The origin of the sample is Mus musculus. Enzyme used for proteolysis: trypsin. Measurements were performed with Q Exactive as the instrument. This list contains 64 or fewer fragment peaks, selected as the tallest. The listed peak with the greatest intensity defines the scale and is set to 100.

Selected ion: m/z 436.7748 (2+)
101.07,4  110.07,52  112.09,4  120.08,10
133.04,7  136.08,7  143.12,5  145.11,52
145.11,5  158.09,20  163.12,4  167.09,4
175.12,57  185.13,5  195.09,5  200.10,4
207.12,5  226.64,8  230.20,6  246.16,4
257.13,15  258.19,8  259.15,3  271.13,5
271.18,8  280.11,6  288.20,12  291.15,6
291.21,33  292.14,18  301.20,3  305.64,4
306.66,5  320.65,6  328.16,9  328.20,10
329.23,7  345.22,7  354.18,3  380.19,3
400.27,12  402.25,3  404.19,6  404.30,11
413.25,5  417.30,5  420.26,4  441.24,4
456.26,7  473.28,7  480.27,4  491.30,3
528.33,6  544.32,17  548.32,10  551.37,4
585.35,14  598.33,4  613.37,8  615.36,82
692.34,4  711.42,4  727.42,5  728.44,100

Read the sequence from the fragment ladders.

The neutral mass of the precursor (m/z 436.7748, 2+) is 871.535 Da.

y-ion series, C-terminus onward, starting at 19.018 (water plus a proton):
y1 175.12: +156.10 = R
y2 288.20: +113.08 = L/I
y3 345.22: +57.02 = G
y4 473.28: +128.06 = Q
y5 544.32: +71.04 = A
y6 615.36: +71.04 = A
Taking the last y ion from MH+ leaves 257.18 = L/I with the terminal +144.10

Series: b; read from: N-terminus; start: a proton (1.007):
b1 258.19: +257.18 = L/I with the terminal +144.10
b2 329.23: +71.04 = A
b3 400.27: +71.04 = A
b4 528.33: +128.06 = Q
b5 585.35: +57.02 = G
Step from the last b ion to MH+ less water: 269.18 = a gap that may be L/I + R (this step gives no order)

The match is [iTRAQ4plex]-IAAQGIR (calculated mass 871.536 Da). The steps do not tell L from I, so the letters chosen there are not shown by the ladders.

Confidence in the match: 98%
Peak labels: 175.12 is y(1), 288.20 is y(2), 345.22 is y(3), 473.28 is y(4), 544.32 is y(5), 615.36 is y(6), 258.19 is b(1), 329.23 is b(2), 400.27 is b(3), 528.33 is b(4), 585.35 is b(5), 158.09 is y(1)-NH3, 271.18 is y(2)-NH3, 328.20 is y(3)-NH3, 456.26 is y(4)-NH3, 598.33 is y(6)-NH3, 230.20 is a(1), 328.16 is int AAQG, 101.07 is immonium Q, 112.09 is immonium R-NH3, 145.11 is cleaved tag